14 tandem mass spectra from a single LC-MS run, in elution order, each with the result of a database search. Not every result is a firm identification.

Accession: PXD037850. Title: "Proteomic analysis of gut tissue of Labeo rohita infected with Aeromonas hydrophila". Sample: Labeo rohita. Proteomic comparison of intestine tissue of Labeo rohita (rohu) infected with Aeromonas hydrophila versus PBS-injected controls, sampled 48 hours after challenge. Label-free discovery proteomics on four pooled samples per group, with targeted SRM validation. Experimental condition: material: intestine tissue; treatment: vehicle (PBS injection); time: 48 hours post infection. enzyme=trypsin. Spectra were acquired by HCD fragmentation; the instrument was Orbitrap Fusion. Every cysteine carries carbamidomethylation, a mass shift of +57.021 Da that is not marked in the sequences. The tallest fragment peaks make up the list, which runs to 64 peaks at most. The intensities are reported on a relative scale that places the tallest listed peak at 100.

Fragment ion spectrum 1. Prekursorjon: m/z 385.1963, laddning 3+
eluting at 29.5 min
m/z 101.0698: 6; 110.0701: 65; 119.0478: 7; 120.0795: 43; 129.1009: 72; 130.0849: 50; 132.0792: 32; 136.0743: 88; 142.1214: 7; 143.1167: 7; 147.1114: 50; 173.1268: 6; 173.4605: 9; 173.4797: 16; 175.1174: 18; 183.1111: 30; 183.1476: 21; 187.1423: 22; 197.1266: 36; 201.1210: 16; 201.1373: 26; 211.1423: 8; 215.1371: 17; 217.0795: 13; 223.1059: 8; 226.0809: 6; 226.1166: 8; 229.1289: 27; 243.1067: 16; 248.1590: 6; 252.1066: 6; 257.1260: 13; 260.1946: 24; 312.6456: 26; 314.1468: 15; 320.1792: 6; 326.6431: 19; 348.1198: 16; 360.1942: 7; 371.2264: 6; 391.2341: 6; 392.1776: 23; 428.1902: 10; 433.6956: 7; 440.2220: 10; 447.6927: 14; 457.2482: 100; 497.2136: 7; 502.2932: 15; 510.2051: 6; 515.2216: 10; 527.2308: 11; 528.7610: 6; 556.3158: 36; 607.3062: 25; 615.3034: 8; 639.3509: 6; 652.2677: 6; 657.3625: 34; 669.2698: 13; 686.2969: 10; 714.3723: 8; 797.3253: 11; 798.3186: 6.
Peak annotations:
147.1114 → y1
502.2932 → y5
639.3509 → y6
320.1792 → y6 2+
652.2677 → b6
326.6431 → b6 2+
129.1009 → y1-H2O
130.0849 → y1-NH3
101.0698 → a1
110.0701 → immonium H
First choice: QASNNHQGAVK
Confidence in the match: 0.35
Next best: none

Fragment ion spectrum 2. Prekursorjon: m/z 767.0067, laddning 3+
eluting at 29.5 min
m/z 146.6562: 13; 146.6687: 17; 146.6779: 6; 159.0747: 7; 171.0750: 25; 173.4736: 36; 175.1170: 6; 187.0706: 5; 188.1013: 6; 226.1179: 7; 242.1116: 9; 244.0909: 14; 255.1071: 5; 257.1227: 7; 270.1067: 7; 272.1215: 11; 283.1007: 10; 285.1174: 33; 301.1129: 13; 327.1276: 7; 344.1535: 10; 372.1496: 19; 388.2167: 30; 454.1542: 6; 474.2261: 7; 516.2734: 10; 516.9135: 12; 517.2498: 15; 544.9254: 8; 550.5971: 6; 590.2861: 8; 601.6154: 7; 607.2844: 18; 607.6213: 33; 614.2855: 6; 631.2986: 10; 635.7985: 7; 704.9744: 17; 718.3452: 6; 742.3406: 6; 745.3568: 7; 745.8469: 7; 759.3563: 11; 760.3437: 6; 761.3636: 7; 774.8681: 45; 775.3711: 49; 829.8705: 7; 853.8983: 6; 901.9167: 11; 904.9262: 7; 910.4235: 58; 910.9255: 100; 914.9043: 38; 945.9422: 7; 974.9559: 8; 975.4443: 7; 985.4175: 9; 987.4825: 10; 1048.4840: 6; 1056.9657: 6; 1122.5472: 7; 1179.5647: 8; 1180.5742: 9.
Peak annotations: none made
First choice: not identified

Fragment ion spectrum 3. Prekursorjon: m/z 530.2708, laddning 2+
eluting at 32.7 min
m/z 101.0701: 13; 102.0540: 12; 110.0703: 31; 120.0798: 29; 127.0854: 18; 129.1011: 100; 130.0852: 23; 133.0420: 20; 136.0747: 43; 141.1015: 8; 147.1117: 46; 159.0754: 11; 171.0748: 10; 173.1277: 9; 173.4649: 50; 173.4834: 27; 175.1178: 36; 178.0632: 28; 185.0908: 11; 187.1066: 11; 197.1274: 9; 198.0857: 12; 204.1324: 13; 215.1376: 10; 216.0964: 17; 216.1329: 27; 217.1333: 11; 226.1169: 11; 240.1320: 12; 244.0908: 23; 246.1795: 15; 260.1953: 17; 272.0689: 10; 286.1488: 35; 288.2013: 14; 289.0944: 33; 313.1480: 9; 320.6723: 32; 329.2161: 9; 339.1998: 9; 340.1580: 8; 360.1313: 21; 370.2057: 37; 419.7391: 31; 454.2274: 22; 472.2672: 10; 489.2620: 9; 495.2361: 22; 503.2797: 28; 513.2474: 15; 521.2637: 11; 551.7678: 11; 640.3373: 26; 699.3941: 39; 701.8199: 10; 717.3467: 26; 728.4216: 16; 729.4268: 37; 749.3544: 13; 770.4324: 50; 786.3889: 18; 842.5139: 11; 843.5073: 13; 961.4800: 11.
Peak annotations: none made
First choice: no reliable match

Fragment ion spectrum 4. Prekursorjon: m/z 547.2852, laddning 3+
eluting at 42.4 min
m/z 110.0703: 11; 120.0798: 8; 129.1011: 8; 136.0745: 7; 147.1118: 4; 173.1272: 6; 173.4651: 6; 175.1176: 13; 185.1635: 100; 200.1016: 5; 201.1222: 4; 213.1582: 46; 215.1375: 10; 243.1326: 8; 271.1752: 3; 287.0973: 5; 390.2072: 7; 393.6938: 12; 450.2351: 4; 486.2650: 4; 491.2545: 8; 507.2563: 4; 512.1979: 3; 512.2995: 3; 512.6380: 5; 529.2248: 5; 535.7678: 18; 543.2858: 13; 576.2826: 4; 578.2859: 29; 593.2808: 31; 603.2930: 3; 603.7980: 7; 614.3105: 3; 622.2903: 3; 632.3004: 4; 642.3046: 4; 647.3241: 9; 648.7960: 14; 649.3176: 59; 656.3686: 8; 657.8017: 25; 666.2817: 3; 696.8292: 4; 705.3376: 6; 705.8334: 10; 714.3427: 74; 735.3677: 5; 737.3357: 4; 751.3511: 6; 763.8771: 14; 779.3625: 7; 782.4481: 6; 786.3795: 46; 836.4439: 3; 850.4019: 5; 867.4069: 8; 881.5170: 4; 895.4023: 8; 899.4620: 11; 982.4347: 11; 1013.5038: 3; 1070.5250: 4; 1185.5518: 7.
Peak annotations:
175.1176 → y1
390.2072 → y4
1185.5518 → y10
593.2808 → y10 2+
657.8017 → y11 2+
714.3427 → y12 2+
213.1582 → b2
648.7960 → y11-H2O 2+
705.3376 → y12-H2O 2+
705.8334 → y12-NH3 2+
185.1635 → a2
215.1375 → int. LE-CO
243.1326 → int. LE
136.0745 → immonium Y
First choice: VLLEYIESM[Oxidation]RGASR
Confidence in the match: 0.50
Next best: none

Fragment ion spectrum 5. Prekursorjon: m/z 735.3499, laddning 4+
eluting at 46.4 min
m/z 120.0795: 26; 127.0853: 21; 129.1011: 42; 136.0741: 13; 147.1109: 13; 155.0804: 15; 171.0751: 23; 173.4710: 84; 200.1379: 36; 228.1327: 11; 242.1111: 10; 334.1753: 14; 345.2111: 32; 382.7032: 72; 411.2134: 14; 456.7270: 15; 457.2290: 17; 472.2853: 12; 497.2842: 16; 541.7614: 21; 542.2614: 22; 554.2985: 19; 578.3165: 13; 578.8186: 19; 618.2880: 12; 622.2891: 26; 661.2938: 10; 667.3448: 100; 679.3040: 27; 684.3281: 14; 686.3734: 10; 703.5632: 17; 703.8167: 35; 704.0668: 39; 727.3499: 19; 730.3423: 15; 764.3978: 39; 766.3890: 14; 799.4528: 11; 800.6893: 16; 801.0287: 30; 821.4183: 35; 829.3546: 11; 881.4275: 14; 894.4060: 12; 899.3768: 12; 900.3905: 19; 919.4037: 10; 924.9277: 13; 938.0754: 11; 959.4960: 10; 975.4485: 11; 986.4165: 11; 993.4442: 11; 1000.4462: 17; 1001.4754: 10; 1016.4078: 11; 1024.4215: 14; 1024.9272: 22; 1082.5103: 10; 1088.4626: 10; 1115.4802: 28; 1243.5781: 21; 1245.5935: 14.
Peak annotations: none made
First choice: no reliable match

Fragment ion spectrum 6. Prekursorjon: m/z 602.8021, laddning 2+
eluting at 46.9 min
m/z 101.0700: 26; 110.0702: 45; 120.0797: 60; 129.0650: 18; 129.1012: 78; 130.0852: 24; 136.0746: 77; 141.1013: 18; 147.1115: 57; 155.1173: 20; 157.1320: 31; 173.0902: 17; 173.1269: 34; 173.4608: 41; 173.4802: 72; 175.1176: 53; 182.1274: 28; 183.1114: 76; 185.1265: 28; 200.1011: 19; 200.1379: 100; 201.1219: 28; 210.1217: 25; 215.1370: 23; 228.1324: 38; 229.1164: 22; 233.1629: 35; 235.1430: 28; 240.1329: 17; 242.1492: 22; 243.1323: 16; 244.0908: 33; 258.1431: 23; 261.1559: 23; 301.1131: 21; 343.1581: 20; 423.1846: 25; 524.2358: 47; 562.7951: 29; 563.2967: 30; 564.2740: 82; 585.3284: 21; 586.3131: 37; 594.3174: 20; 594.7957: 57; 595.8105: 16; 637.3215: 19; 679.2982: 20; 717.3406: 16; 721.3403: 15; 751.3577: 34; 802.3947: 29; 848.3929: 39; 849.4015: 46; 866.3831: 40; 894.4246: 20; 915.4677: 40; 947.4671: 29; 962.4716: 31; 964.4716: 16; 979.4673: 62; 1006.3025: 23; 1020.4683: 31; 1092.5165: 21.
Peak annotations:
175.1176 → y1
564.2740 → y4
679.2982 → y5
849.4015 → y7
1020.4683 → y9
185.1265 → b2
242.1492 → b3
721.3403 → b8-NH3
157.1320 → a2
136.0746 → immonium Y
First choice: LAGNGLDPYER
Confidence in the match: 0.90
Next best: none

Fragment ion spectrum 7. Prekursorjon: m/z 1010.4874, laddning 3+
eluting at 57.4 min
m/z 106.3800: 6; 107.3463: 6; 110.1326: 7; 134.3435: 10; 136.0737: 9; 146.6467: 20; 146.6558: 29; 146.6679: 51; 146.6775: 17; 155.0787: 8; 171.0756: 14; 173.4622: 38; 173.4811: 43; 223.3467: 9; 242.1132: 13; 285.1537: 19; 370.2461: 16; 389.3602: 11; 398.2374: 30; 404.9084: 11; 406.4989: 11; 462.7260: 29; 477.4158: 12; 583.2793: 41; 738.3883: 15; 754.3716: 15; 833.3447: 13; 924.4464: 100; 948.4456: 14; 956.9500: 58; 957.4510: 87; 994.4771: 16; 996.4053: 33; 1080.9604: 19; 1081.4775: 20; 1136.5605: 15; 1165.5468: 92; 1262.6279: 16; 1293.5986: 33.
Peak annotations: none made
First choice: no confident match

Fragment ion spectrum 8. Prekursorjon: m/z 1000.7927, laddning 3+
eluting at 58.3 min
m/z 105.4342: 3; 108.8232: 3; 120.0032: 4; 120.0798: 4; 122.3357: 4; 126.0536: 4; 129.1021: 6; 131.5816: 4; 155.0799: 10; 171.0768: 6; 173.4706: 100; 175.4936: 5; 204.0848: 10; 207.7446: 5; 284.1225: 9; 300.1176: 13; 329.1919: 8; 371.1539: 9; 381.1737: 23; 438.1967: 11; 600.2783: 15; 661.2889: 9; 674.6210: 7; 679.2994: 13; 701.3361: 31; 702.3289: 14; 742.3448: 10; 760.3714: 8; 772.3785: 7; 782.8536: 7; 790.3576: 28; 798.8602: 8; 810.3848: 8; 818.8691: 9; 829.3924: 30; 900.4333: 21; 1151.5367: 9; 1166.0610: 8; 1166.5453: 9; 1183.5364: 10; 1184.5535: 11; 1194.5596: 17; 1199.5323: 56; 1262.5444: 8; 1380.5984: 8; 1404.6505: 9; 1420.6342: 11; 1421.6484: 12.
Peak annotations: none made
First choice: unassigned

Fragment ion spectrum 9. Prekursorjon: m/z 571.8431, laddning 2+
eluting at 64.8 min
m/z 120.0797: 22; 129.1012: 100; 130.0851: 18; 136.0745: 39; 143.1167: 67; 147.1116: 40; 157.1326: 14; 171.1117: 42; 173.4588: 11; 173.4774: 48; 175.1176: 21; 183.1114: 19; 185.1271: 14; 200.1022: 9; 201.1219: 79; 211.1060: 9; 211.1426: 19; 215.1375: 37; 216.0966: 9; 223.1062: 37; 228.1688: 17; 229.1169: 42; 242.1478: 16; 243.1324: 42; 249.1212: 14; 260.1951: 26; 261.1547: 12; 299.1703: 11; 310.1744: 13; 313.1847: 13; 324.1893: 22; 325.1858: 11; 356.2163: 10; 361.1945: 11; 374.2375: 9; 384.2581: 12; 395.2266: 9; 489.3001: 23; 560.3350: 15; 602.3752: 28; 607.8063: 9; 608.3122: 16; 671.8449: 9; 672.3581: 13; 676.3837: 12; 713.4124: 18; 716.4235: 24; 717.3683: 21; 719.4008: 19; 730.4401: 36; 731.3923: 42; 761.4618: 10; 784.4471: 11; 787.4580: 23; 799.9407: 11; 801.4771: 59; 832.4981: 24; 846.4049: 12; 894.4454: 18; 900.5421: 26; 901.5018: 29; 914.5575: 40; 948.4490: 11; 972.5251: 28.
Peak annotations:
147.1116 → y1
260.1951 → y2
489.3001 → y4
730.4401 → y6
801.4771 → y7
914.5575 → y8
229.1169 → b2
129.1012 → y1-H2O
130.0851 → y1-NH3
713.4124 → y6-NH3
784.4471 → y7-NH3
211.1060 → b2-H2O
324.1893 → b3-H2O
395.2266 → b4-H2O
201.1219 → a2
313.1847 → int. LAQ
First choice: EVLAQLTQLK
Confidence in the match: 0.99
Next best: none

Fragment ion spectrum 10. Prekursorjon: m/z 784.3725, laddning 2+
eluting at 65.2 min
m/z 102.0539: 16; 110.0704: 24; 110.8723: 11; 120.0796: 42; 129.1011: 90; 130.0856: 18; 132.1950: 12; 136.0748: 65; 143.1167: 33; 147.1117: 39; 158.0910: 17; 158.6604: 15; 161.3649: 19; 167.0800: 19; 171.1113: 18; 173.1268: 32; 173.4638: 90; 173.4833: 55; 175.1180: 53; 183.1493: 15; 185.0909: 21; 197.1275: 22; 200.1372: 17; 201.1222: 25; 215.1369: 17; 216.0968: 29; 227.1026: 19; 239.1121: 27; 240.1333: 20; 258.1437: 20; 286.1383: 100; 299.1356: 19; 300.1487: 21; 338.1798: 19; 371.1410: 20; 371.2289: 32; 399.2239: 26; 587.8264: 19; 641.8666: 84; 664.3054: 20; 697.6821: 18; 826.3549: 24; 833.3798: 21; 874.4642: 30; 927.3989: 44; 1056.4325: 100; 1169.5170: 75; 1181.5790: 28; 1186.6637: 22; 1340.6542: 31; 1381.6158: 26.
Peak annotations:
175.1180 → y1
826.3549 → y6
927.3989 → y7
1056.4325 → y8
1169.5170 → y9
171.1113 → b2
286.1383 → b3
399.2239 → b4
158.0910 → y1-NH3
143.1167 → a2
258.1437 → a3
371.2289 → a4
102.0539 → immonium E
120.0796 → immonium F
First choice: AVDLIETCDTFQR
Confidence in the match: 0.95
Next best: none

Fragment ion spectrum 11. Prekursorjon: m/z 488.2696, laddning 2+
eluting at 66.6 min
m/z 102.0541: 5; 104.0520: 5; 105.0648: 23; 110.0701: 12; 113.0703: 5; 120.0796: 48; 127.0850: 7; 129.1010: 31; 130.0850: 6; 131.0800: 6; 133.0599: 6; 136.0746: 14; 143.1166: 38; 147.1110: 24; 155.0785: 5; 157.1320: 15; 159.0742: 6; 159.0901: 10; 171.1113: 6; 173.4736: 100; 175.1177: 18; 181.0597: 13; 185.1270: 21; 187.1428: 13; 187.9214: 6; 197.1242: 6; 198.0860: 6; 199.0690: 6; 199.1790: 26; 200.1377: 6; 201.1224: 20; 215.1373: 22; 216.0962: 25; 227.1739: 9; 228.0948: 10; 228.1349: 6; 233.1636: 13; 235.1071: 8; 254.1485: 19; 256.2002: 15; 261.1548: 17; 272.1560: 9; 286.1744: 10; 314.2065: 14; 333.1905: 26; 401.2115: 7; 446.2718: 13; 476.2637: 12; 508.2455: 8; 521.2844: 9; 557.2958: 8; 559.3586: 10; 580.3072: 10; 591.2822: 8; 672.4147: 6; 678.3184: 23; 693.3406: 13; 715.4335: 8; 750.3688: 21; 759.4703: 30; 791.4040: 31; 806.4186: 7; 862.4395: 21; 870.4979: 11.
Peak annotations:
175.1177 → y1
476.2637 → y4
591.2822 → y5
678.3184 → y6
791.4040 → y7
862.4395 → y8
185.1270 → b2
157.1320 → a2
104.0520 → immonium M
First choice: IALSDMIGR
Confidence in the match: 0.95
Next best: none

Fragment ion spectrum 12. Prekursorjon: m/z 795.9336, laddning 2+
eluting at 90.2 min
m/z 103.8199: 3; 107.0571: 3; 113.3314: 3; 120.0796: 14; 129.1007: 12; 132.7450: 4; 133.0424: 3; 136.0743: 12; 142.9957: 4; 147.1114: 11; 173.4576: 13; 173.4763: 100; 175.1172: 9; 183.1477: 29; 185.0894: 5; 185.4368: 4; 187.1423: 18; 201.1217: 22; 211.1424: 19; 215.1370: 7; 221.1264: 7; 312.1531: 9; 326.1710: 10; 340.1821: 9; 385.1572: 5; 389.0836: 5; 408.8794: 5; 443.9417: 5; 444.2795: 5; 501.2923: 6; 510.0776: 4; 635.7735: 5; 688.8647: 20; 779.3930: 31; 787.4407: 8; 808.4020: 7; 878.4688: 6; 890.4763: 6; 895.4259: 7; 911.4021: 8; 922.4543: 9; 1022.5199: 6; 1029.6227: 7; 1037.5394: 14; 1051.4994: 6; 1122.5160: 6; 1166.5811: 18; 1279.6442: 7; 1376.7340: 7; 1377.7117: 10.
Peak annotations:
147.1114 → y1
890.4763 → y8
1037.5394 → y9
1166.5811 → y10
1376.7340 → y12
688.8647 → y12 2+
215.1370 → b2
129.1007 → y1-H2O
187.1423 → a2
340.1821 → int. PLE
120.0796 → immonium F
First choice: TIPLEFDTATELLK
Confidence in the match: 0.85
Next best: none

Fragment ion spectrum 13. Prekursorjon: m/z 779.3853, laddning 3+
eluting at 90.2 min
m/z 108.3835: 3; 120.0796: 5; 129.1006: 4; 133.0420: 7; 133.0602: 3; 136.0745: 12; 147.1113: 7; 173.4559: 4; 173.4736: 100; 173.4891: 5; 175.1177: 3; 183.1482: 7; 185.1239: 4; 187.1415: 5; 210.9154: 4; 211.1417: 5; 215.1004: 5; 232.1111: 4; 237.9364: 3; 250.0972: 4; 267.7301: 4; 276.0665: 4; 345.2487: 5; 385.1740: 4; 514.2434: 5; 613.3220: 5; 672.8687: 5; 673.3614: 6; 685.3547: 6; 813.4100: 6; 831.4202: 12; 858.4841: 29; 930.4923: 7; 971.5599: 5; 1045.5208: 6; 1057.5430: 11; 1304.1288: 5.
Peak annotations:
147.1113 → y1
345.2487 → y3
858.4841 → y8
971.5599 → y9
673.3614 → b6
831.4202 → b8
930.4923 → b9
1045.5208 → b10
129.1006 → y1-H2O
813.4100 → b8-H2O
133.0420 → immonium C(cam)
136.0745 → immonium Y
First choice: APLLDYSAVDCCIGEEVVVVK
Confidence in the match: 0.90
Next best: none

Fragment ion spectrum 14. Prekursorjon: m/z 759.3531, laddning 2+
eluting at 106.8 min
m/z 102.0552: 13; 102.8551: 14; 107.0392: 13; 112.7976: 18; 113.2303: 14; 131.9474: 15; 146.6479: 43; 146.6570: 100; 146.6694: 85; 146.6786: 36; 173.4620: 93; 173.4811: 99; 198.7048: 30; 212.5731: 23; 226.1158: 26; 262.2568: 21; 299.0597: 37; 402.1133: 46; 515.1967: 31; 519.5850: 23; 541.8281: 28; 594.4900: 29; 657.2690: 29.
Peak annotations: none made
First choice: no confident match